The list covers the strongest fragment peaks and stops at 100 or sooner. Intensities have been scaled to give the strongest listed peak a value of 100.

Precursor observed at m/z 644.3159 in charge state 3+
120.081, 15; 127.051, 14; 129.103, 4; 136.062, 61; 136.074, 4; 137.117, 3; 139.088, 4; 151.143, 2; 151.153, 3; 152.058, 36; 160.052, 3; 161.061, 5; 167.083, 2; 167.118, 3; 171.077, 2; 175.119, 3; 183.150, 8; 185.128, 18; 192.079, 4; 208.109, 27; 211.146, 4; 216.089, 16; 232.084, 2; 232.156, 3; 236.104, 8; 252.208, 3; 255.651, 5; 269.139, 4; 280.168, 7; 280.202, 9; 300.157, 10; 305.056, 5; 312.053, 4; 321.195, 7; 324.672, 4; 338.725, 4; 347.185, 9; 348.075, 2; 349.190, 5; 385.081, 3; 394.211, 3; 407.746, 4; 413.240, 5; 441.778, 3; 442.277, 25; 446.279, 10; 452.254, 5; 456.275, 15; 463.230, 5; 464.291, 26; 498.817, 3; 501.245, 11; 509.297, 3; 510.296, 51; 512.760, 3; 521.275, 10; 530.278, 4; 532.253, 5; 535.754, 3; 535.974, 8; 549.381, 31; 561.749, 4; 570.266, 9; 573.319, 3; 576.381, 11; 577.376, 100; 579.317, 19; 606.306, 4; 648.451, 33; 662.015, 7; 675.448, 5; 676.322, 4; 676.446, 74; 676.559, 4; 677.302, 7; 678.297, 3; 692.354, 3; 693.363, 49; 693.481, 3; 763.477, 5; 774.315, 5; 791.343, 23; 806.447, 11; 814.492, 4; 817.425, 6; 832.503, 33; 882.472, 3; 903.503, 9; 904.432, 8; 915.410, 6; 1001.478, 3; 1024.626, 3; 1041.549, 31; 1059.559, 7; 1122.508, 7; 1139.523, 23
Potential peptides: {"R[+10.0083]IPSIVSS[+79.9663]PLNS[+79.9663]PLDR[+10.0083]": "98%"}
Modifications: a heavy SILAC label on R1, phosphorylation on S8, phosphorylation on S12 and a heavy SILAC label on R16 | Intensity explained: 54% | Cleavages seen: 13 of 15 | Source protein: Nuclear pore complex protein Nup153 (NUP153, P49790) | Residues: 327-342 | Taxon: Homo sapiens | Measured neutral mass: 1929.926 Da
Interpreted peaks: 167.118 is y1-H2O, 183.150 is int. IP-CO, 185.128 is y1, 211.146 is int. IP, 252.208 is a2, 255.651 is y4(2+), 280.202 is b2, 300.157 is y2, 338.725 is b6(2+), 347.185 is y6-H3PO4(2+), 413.240 is y3, 446.279 is b4-H2O, 452.254 is y8-H3PO4(2+), 464.291 is b4, 501.245 is y8(2+), 510.296 is y4, 535.754 is y9-H3PO4(2+), 549.381 is a5, 577.376 is b5, 579.317 is y5-H3PO4, 648.451 is a6, 676.446 is b6, 677.302 is y5, 678.297 is y5 isotope, 693.363 is y6-H3PO4, 763.477 is b7, 774.315 is y6-NH3, 791.343 is y6, 806.447 is y7-H3PO4, 832.503 is b8-H3PO4, 903.503 is y8-H3PO4, 904.432 is y7, 1001.478 is y8

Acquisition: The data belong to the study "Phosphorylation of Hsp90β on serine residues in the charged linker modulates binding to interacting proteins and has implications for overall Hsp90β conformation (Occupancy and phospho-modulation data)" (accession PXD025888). The sample originates from Homo sapiens. Which instrument? Orbitrap Fusion.